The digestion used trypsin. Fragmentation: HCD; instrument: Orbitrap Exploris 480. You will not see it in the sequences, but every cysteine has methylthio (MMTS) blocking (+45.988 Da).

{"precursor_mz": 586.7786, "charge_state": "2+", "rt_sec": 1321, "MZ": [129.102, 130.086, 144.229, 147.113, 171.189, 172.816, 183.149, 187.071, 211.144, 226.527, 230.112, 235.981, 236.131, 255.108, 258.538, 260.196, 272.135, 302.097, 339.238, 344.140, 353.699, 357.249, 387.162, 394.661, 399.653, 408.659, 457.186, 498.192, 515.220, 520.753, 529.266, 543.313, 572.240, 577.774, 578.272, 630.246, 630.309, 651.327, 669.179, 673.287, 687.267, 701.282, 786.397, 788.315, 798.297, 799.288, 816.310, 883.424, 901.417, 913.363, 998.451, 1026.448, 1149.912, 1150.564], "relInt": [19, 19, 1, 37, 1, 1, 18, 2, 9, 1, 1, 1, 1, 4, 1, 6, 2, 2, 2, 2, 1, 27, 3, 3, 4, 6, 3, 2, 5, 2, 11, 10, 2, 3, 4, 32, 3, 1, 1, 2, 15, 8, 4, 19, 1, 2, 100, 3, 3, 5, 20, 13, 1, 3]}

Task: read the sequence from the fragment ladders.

The precursor's neutral mass is 1171.543 Da, given m/z 586.7786 and charge 2+.

y series, read from the C-terminus, starting from water plus a proton (19.018):
y1 147.113: +128.095 = K
y2 260.196: +113.083 = L/I
y3 357.249: +97.053 = P
y 543.313: +186.064 = a gap consistent with W, or A + D, or E + G
y 786.397: +243.084 = a gap consistent with D + Q, or E + N, or G + W
y 901.417: +115.020 = D
Between the last y ion and the whole peptide (MH+): 271.13 = a gap consistent with D + R

b fragments, read from the N-terminus, starting with one proton (1.007):
b2 272.135: +271.128 = a gap consistent with D + R
b3 387.162: +115.027 = D
b 515.220: +128.058 = a gap consistent with Q, or A + G
b 630.246: +115.026 = D
b 687.267: +57.021 = G
b 816.310: +129.043 = E
b 913.363: +97.053 = P
b 1026.448: +113.085 = L/I
End of the b ladder to MH+ - H2O: 128.09 = K

From these steps alone: <271.128>D<128.058>DGEPLK. Leu and Ile weigh the same, so both are written L.

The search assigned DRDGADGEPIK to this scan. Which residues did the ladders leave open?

271.128 Da is DR, whose residues add up to 271.128.
128.058 Da is GA, whose residues add up to 128.059.
Whole peptide: calculated 1171.547 Da, measured 1171.543.

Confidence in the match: 0.99
Marked peaks: 129.102 [y1-H2O], 130.086 [y1-NH3], 147.113 [y1], 183.149 [internal-PI-CO], 187.071 [internal-AD], 211.144 [internal-PI], 255.108 [b2-NH3], 260.196 [y2], 272.135 [b2], 302.097 [internal-DGE], 339.238 [y3-H2O], 344.140 [b7^2+], 357.249 [y3], 387.162 [b3], 399.653 [b8-H2O^2+], 408.659 [b8^2+], 457.186 [b9^2+], 498.192 [b5-NH3], 515.220 [b5], 520.753 [y10-NH3^2+], 529.266 [y10^2+], 543.313 [y5], 577.774 [prec-H2O^2+], 578.272 [prec-NH3^2+], 630.246 [b6], 687.267 [b7], 786.397 [y8], 788.315 [a8], 798.297 [b8-H2O], 799.288 [b8-NH3], 816.310 [b8], 901.417 [y9], 913.363 [b9], 998.451 [a10], 1026.448 [b10]